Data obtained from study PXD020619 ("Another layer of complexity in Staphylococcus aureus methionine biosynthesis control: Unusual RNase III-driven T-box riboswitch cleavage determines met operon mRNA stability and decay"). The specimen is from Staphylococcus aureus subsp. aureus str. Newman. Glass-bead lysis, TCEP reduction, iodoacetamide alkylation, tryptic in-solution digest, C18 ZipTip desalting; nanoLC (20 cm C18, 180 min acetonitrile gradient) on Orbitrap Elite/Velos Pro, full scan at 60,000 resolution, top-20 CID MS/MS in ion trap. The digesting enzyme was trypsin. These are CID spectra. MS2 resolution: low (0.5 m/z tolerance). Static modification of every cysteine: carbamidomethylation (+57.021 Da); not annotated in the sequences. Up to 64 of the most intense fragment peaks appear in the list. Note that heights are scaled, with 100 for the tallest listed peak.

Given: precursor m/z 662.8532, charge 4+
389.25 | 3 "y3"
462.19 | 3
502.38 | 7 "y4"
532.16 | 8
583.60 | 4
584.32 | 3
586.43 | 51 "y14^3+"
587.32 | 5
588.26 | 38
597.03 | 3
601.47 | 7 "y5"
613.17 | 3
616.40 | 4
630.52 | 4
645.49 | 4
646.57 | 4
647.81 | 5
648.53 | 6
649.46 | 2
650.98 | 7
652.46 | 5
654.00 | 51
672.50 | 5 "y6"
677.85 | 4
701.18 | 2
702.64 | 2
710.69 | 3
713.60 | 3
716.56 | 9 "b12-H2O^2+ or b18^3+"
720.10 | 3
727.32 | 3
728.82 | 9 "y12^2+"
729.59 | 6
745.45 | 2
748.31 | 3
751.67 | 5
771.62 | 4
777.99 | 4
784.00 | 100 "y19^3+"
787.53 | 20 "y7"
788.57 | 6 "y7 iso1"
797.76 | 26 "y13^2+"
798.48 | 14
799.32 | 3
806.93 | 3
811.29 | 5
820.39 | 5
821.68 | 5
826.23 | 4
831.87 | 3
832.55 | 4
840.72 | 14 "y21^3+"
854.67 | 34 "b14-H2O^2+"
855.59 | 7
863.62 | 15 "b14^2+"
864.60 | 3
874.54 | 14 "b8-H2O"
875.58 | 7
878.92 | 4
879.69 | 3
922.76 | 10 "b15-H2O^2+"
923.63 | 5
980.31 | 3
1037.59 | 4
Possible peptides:
- EGLPLR[Label:13C(6)15N(4)]SEYHEQYLK[Label:13C(6)15N(2)]DAVLSFK[Label:13C(6)15N(2)]	99%
Formula: C102[13C]18H184N22[15N]8O36; Calculated mass: 2647.3856 Da; Backbone bonds with an ion: 11 of 21; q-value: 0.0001; Measured neutral mass: 2647.384 Da